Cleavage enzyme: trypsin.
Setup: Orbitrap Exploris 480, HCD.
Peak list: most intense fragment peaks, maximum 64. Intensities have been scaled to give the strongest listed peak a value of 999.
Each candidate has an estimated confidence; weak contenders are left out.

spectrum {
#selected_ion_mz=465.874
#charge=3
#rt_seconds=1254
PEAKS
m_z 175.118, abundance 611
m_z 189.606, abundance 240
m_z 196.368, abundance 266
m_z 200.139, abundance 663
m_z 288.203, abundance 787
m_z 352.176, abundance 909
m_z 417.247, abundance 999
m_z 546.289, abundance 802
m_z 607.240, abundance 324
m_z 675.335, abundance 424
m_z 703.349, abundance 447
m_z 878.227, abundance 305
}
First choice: M[+15.9949]KDTDNEEEIR (99%)
Molecular formula: C54H90N16O25S
Calculated mass: 1394.5984 Da
Matched intensity: 58%
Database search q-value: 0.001
Observed mass: 1394.600 Da
Order not shown by the fragments: M1-D5
Peak assignments:
y1 175.118
y2 288.203
y3 417.247
y4 546.289
y5 675.335
b5 607.240